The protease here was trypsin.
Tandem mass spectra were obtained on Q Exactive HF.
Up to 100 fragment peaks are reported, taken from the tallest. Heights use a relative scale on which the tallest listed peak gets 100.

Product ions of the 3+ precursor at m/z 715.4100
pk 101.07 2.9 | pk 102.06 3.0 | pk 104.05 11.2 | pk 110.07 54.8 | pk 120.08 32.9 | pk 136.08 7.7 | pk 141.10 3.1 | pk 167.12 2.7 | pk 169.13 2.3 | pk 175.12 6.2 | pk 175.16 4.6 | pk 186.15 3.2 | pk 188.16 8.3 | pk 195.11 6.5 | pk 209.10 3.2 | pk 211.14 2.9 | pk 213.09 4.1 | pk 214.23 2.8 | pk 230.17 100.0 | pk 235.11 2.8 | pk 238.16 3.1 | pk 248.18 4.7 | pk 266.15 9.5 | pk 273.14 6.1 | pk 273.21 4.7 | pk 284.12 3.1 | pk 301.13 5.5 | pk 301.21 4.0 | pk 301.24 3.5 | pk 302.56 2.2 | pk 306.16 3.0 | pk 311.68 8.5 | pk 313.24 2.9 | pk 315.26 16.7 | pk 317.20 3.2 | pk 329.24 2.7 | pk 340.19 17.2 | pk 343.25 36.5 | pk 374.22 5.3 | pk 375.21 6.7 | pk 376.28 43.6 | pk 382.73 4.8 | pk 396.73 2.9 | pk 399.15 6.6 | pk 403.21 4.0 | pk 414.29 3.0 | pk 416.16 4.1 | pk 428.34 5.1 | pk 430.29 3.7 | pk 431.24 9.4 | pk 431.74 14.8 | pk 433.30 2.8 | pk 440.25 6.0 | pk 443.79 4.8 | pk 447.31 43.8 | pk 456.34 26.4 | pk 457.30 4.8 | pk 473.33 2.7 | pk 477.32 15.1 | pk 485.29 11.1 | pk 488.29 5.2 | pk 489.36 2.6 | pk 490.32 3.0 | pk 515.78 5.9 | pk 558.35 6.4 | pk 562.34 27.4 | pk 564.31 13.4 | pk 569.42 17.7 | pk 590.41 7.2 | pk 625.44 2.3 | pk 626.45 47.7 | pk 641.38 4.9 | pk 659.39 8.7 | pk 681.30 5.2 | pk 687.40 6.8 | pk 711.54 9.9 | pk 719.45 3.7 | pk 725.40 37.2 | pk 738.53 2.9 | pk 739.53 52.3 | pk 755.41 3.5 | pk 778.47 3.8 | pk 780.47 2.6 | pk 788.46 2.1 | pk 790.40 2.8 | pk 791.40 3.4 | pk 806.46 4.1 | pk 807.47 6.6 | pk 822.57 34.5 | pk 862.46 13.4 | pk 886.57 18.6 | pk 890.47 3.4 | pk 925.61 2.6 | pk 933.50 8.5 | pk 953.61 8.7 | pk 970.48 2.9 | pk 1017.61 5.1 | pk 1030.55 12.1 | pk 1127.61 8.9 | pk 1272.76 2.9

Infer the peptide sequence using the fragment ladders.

In neutral form, the 3+ precursor at m/z 715.4100 has a mass of 2143.208 Da.

y ions in order from the C-terminus, measured from water plus a proton (19.018):
y1 376.28: +357.26 = K(+229.16)
y2 447.31: +71.03 = A
y3 562.34: +115.03 = D
y4 725.40: +163.06 = Y
y5 862.46: +137.06 = H
y6 933.50: +71.04 = A
y7 1030.55: +97.05 = P
y8 1127.61: +97.06 = P
Interval from the last y ion to the full peptide (MH+): 1016.61 = a gap of unknown composition

Here is the b series, read from the N-terminus and starting from a proton (1.007):
b1 343.25: +342.24 = L/I with the terminal +229.16
b2 456.34: +113.09 = L/I
b3 569.42: +113.08 = L/I
b4 626.45: +57.03 = G
b5 739.53: +113.08 = L/I
b6 886.57: +147.04 = M(+15.99)
b7 1017.61: +131.04 = M

(tmt)-LILGLM(ox)MPPAHYDAK(tmt) matches; calculated mass 2143.194 Da. Caveat: nothing in these steps tells L from I.

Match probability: 99%
What each peak is: 376.28: y1+ | 447.31: y2+ | 562.34: y3+ | 725.40: y4+ | 862.46: y5+ | 933.50: y6+ | 1030.55: y7+ | 515.78: y7++ | 1127.61: y8+ | 564.31: y8++ | 343.25: b1+ | 456.34: b2+ | 569.42: b3+ | 626.45: b4+ | 739.53: b5+ | 886.57: b6+ | 1017.61: b7+ | 430.29: y2-NH3+ | 822.57: b6-CH4SO+ | 953.61: b7-CH4SO+ | 315.26: a1+ | 428.34: a2+ | 711.54: a5+ | 167.12: int. PP-CO | 195.11: int. PP | 209.10: int. AH | 266.15: int. PPA | 273.14: int. HY-CO | 301.13: int. HY | 306.16: int. PAH | 403.21: int. PPAH | 416.16: int. HYD | 681.30: int. PPAHYD | 104.05: immonium M | 110.07: immonium H | 136.08: immonium Y | 230.17: whole tag
Probably co-isolated: (tmt)-LSQTFPNADFAEITK(tmt)/3 at m/z 714.06, with 477.32: y2+ | 558.35: b3+ | 590.41: y3+ | 659.39: b4+ | 719.45: y4+ | 806.46: b5+